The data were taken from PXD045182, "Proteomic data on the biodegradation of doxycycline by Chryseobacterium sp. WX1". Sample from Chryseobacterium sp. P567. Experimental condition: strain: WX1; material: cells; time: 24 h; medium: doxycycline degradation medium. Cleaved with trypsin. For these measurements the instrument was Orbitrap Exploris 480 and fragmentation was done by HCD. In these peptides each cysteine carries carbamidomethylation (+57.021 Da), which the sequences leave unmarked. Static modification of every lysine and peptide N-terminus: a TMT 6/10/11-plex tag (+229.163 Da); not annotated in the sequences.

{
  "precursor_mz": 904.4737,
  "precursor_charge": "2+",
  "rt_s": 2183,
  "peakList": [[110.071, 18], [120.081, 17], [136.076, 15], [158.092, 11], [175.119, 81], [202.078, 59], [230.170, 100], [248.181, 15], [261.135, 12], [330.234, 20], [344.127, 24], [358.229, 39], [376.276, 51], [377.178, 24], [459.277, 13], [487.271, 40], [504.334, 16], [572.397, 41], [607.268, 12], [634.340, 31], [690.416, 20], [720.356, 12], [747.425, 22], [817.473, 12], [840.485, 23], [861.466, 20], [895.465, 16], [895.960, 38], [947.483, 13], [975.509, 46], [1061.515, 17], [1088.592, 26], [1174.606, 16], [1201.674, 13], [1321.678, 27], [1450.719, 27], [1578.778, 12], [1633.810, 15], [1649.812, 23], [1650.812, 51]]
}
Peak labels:
cleaved tag 230.170
y1+ 175.119
b6+ 975.509
b2+ 487.271
b1+ 358.229
precursor-NH3++ 895.960
b3+ 634.340
y11+ 1321.678
y12+ 1450.719
b7+ 1088.592
y3+ 377.178
b4+ 747.425
b5+ 861.466
a1+ 330.234
imm F 120.081
y9+ 1061.515
precursor-H2O++ 895.465
y10+ 1174.606
a2+ 459.277
b8+ 1201.674
y8+ 947.483
y6+ 720.356
y5+ 607.268
y1-NH3+ 158.092
Sequence: QEFLNNIITESDR
P(correct): 99%
Other candidates: none
Mods: only the fixed ones; Chemical formula: C75[13C]4H127N20[15N]O27; Calculated monoisotopic mass: 1806.9315 Da; Precursor error: +0.8 ppm; Order not shown by the fragments: T9-E10, S11-D12